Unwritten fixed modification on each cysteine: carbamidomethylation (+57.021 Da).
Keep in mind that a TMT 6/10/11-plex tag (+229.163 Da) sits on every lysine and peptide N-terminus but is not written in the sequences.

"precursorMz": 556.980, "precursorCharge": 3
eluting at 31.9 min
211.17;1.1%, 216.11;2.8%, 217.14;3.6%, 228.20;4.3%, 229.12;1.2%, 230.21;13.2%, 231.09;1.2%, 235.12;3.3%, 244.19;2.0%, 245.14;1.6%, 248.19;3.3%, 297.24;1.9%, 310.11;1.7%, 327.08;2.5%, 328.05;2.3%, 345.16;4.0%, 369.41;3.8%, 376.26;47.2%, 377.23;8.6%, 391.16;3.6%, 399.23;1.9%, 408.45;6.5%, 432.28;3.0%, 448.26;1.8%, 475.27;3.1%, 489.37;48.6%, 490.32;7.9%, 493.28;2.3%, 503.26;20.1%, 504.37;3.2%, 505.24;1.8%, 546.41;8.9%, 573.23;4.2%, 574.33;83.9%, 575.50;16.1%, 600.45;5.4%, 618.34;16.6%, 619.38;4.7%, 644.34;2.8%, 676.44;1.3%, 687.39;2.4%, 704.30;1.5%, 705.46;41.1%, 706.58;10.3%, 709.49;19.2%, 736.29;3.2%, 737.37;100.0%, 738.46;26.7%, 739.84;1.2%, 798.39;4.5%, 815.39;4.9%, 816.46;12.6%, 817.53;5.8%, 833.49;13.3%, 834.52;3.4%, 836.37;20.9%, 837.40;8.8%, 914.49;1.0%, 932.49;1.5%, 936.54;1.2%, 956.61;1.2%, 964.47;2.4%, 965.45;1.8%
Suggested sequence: SM(ox)LATSSQELK
Match confidence: tentative, 55%
Next best: SM(ox)LATSQSELK [doubtful, 10%]; NSHHFENVVK [doubtful, 5%]
Peaks accounted for, assuming the first: y1 376.26 | y1 iso1 377.23 | y2 489.37 | y2 iso1 490.32 | y3-H2O 600.45 | y3 618.34 | y3 iso1 619.38 | y5-NH3 816.46 | y5-NH3 iso1 817.53 | y5 833.49 | y5 iso1 834.52 | b6 836.37 | b6 iso1 837.40

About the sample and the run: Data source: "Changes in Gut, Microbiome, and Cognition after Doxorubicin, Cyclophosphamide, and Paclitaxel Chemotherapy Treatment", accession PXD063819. Sample: Mus musculus. Proteolytic enzyme: trypsin. Acquisition was done on Orbitrap Eclipse. Expect fragment mass errors of up to 0.5 m/z.